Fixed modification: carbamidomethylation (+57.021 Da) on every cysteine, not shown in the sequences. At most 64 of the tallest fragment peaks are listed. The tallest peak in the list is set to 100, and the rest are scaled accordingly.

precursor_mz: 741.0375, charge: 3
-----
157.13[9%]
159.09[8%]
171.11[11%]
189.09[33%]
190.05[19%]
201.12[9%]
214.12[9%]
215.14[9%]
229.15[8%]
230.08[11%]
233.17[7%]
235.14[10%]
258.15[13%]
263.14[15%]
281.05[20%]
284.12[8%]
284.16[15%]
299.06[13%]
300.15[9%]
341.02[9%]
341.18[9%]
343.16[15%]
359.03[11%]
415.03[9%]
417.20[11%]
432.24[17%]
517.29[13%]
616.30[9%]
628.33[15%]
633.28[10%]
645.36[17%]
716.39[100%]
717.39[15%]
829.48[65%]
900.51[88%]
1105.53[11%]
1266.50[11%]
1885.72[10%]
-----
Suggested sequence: TSIDAYDNLDNVALAQQLEK [0.90]
Modifications: none | Molecular formula: C95H153N25O36 | Error: -0.2 ppm | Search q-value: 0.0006 | Observed mass: 2220.091 Da
Annotation:
171.11: VA internal
189.09: b2
201.12: SI internal
214.12: NV internal
230.08: DN internal
258.15: y2-18
284.16: b3-18
300.15: IDA internal
343.16: DNL internal
417.20: b4
517.29: y4
628.33: y5-17
633.28: b6-18
645.36: y5
716.39: y6
829.48: y7
900.51: y8

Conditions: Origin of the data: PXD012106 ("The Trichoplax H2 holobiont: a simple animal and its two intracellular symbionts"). Organism(s): Trichoplax sp. H2. Sample conditions: material: whole animals. The peptides result from digestion with trypsin. Peptides were fragmented with HCD and the spectra were recorded on Q Exactive.